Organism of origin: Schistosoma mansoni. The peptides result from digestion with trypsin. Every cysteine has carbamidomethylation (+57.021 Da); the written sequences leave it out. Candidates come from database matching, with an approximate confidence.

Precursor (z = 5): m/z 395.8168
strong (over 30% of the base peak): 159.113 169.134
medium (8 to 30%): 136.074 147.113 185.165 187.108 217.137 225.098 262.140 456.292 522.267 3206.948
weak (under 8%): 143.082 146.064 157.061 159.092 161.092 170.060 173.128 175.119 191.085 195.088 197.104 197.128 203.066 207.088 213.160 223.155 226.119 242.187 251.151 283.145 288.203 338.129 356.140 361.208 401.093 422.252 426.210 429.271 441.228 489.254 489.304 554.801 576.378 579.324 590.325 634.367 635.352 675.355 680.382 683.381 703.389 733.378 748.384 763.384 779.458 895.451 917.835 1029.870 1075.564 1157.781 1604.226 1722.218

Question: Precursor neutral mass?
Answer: It comes to 1974.048 Da, via (m/z − 1.00728) × 5.

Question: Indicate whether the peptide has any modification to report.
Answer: Modifications to report: none.

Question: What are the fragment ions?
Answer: y1 at 147.113; a2 at 159.113; b2 at 187.108; y2 at 262.140; int MSH-H2O at 338.129; int MSH at 356.140; y3 at 361.208; int GHKV at 422.252; int GRPD at 426.210; y4 at 489.304; y10^2+ at 554.801; b13^2+ at 675.355; y6 at 683.381

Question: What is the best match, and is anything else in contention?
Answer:
- SVVLMSHLGRPDGHKVDK (prob. 99%)